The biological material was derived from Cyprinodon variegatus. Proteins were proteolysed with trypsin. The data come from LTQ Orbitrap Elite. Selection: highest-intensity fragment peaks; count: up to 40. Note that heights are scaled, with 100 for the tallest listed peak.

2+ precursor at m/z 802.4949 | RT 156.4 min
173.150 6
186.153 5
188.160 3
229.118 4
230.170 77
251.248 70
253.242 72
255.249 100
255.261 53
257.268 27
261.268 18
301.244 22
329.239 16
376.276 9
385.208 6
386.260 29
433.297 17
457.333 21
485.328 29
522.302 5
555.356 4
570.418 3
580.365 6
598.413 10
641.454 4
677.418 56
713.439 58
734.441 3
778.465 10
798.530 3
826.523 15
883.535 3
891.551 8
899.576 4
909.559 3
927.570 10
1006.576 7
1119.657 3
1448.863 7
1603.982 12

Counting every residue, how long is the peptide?
The peptide has 11 residues.

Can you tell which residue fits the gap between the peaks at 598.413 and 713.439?
The gap amounts to 115.026; the matching residue is aspartate (D) at residue mass 115.027.

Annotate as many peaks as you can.
- 376.276: y1+ +K(+229.16)
- 433.297: y2+ +G
- 580.365: y3+ +F
- 677.418: y4+ +P
- 778.465: y5+ +T
- 891.551: y6+ +L
- 1006.576: y7+ +D
- 1119.657: y8+ +I
- 329.239: b1+ +(+229.16)-V
- 386.260: b2+ +G
- 485.328: b3+ +V
- 598.413: b4+ +I
- 713.439: b5+ +D
- 826.523: b6+ +L
- 927.570: b7+ +T
- 909.559: b7-H2O+
- 301.244: a1+
- 457.333: a3+
- 570.418: a4+
- 798.530: a6+
- 899.576: a7+
- 1603.982: precursor+
- 229.118: int(ID)
- 385.208: int(GVID)
- 230.170: tag ion

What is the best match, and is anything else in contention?
(+229.16)-VGVIDLTPFGK(+229.16)
Match probability: 99%

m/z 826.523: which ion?
It is b6+ at m/z 826.523: the first 6 residues (VGVIDL), charge 1+.

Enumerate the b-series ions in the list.
b1, b2, b3, b4, b5, b6 and b7.